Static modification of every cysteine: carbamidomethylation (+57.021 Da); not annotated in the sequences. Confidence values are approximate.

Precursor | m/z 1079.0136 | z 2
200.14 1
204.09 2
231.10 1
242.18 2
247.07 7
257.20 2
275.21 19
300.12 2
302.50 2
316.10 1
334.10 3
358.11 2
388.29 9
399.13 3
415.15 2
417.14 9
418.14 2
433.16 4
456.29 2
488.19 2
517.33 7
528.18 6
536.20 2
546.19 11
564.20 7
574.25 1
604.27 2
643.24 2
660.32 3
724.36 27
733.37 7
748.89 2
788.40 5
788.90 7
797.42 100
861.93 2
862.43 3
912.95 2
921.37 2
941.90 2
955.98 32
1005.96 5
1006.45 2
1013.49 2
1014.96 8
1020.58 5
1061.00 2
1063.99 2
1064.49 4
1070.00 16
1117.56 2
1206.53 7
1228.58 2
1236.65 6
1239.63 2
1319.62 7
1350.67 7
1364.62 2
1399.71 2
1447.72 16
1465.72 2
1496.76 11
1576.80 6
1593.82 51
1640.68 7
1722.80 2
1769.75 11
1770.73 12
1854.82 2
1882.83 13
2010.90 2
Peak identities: 275.21 y2 +KK; 388.29 y3 +I; 517.33 y4 +E; 1020.58 y8; 1236.65 y10 +SE; 1399.71 y11 +Y; 1496.76 y12 +P; 748.89 y12++; 1593.82 y13 +P; 797.42 y13++; 861.93 y14++ +E; 955.98 y16++ +ST; 1013.49 y17++ +D; 247.07 b2 +MD; 334.10 b3 +S; 564.20 b5 +TE; 921.37 b8 +PPY; 1640.68 b14; 1882.83 b16 +EI; 941.90 b16++; 2010.90 b17 +K; 1005.96 b17++; 257.20 y2-H2O; 1576.80 y13-NH3; 788.40 y13-H2O++; 788.90 y13-NH3++; 316.10 b3-H2O; 417.14 b4-H2O; 546.19 b5-H2O; 643.24 b6-H2O; 536.20 a5; 1854.82 a16; 1070.00 precursor-H2O++; 231.10 internal-TE; 242.18 internal-IK; 433.16 internal-DSTE; 574.25 internal-PPYSE; 862.43 y14++ 13C
Top hit: MDSTEPPYSEARFEEIKK (secure, 99%)
Bond coverage: 13 of 17
Measured neutral mass: 2156.013 Da
Stretches of unproven order: S9-E10, A11-E14

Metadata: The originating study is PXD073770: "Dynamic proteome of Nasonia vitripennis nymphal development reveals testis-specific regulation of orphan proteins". The sample was taken from Nasonia vitripennis. Protease for the digest: trypsin. Run on Q Exactive HF.